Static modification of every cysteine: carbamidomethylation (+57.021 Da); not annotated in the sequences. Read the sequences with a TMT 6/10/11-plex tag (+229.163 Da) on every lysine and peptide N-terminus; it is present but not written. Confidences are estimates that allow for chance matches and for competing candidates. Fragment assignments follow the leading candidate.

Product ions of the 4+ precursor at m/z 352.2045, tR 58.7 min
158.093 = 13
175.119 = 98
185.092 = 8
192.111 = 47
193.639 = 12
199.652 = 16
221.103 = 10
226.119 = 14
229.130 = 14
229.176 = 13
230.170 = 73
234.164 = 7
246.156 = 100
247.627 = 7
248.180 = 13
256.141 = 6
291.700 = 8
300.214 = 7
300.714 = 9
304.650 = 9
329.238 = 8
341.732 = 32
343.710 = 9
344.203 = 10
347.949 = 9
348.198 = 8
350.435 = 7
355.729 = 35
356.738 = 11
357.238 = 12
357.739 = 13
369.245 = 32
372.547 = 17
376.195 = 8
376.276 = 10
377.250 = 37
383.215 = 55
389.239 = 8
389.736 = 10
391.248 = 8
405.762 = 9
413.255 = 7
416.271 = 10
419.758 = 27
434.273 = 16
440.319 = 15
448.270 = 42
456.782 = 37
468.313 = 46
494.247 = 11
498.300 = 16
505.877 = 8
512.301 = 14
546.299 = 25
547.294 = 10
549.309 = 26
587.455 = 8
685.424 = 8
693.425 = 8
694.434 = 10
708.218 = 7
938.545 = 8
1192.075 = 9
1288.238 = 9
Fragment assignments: 175.119 [y1+] | 246.156 [y2+] | 383.215 [y3+] | 192.111 [y3++] | 256.141 [y4++] | 193.639 [b1++] | 291.700 [b3++] | 355.729 [b4++] | 391.248 [b5++] | 419.758 [b6++] | 448.270 [b7++] | 512.301 [b8++] | 158.093 [y1-NH3+] | 229.130 [y2-NH3+] | 494.247 [y4-NH3+] | 247.627 [y4-NH3++] | 304.650 [y6-NH3++] | 468.313 [b2-NH3+] | 693.425 [b4-NH3+] | 347.949 [prec-NH3++++] | 226.119 [internal PQ] | 230.170 [whole tag] | 348.198 [prec-NH3++++ 13C]
Match: RVPQAGGQHAR
Chance of being right: 99%
Monoisotopic mass: 1404.7901 Da
Error: -0.9 ppm
From protein: Adhesion G-protein coupled receptor G5 (ADGRG5, Q8IZF4)
Residues whose order the peaks leave open: V2-P3

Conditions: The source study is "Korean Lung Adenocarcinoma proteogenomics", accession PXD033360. Species: Homo sapiens. Sample details: material: lung tissue; clinical group: never-smoker lung adenocarcinoma without EGFR or ALK alteration; extract: tryptic peptides, high-pH reversed-phase fraction, global proteome; fraction: 10. Enzymatic digestion was performed using trypsin. Spectra from Q Exactive, fragmentation method HCD.